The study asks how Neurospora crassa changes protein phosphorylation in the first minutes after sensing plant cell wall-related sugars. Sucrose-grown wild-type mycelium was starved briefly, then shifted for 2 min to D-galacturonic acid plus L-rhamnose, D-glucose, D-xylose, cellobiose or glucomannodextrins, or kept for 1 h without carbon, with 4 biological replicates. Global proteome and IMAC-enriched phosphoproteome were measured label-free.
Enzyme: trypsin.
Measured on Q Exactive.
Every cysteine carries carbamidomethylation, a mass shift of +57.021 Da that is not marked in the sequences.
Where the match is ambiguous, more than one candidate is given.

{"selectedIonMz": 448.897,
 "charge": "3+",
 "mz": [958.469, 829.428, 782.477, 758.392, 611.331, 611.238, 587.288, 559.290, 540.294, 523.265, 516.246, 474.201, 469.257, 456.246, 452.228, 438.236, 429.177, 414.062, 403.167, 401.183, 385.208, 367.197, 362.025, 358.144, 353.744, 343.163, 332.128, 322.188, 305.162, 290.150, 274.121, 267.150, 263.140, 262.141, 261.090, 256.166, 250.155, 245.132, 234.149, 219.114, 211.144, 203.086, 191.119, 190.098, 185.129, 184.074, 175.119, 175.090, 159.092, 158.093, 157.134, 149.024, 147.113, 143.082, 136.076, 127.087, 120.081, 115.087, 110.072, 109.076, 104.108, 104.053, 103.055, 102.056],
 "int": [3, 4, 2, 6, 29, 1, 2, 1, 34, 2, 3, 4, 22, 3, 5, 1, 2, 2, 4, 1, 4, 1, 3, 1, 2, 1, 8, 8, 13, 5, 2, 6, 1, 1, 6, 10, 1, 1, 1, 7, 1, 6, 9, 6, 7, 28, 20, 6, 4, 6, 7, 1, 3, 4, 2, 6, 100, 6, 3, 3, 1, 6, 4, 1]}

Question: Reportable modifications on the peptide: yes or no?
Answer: No modification to report.

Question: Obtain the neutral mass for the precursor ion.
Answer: The expression (m/z − 1.00728) × 3 evaluates to 1343.669 Da.

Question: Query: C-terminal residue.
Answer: Arginine, R.

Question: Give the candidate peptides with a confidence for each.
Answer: LAAMEAFAAFFR
Est. probability: 99%

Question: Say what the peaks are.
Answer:
  102.06 immonium E
  104.05 immonium M
  115.09 int. AA-28
  120.08 immonium F
  143.08 int. AA
  157.13 a2
  158.09 y1-17
  175.09 int. AM-28
  175.12 y1
  185.13 b2
  191.12 int. AF-28
  203.09 int. AM
  219.11 int. AF
  256.17 b3
  261.09 int. ME
  274.12 int. AAM
  290.15 int. AFA
  305.16 y2-17
  322.19 y2
  332.13 int. AME
  403.17 int. AAME
  452.23 y3-17
  469.26 y3
  516.25 b5
  523.27 y4-17
  540.29 y4
  559.29 a6
  587.29 b6
  611.33 y5

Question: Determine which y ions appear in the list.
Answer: y1, y2, y3, y4 and y5.

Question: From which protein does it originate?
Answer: Importin subunit beta-3 (NCU02357, Q7S4W9), residues 198 to 209.

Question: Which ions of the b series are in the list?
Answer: b2, b3, b5 and b6.